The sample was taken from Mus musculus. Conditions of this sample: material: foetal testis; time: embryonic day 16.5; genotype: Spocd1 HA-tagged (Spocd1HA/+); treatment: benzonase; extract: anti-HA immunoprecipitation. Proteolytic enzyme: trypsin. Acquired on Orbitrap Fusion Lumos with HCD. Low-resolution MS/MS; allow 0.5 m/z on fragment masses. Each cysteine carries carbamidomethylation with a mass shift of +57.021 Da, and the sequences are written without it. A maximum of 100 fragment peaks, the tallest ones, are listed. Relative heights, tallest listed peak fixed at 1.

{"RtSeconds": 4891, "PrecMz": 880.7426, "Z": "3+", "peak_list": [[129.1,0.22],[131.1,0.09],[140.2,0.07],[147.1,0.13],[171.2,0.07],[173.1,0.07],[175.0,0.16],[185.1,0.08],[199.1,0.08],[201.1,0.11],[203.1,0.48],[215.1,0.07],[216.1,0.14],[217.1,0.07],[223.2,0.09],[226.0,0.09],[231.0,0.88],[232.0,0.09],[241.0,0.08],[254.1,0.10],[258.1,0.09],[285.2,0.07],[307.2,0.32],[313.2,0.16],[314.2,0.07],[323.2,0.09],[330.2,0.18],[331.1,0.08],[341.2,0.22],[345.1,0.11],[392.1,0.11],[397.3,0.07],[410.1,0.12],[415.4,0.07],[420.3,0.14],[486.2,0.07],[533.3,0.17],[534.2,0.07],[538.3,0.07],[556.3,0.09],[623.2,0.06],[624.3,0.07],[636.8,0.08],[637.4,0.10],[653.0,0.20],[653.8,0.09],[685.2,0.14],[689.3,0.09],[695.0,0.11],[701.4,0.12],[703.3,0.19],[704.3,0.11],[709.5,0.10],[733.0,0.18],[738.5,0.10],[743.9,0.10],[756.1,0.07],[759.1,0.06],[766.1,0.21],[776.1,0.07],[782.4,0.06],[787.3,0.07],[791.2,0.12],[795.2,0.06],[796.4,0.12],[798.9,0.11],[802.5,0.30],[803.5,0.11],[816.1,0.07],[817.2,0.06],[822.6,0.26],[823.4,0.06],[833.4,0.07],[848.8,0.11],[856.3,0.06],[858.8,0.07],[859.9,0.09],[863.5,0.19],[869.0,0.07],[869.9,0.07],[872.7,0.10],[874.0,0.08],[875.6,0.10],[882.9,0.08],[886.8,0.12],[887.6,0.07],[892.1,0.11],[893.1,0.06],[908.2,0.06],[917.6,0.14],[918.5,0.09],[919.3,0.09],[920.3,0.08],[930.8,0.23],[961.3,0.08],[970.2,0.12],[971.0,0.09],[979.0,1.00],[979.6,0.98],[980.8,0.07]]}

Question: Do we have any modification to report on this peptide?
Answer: No, nothing to report.

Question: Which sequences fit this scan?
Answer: TEVTDSSSDDSKPTSADDVGILICK
Confidence: firm, 99%

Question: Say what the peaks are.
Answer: 231.0 = b2, 203.1 = a2, 307.2 = y2, 802.5 = y7, 129.1 = y1-H2O, 703.3 = y6, 330.2 = b3, 533.3 = y4, 420.3 = y3, 917.6 = y8, 147.1 = y1, 704.3 = y6 M+1, 803.5 = y7 M+1, 695.0 = y13^2, 859.9 = y16^2, 918.5 = y8 M+1, 534.2 = y4 M+1, 759.1 = y14^2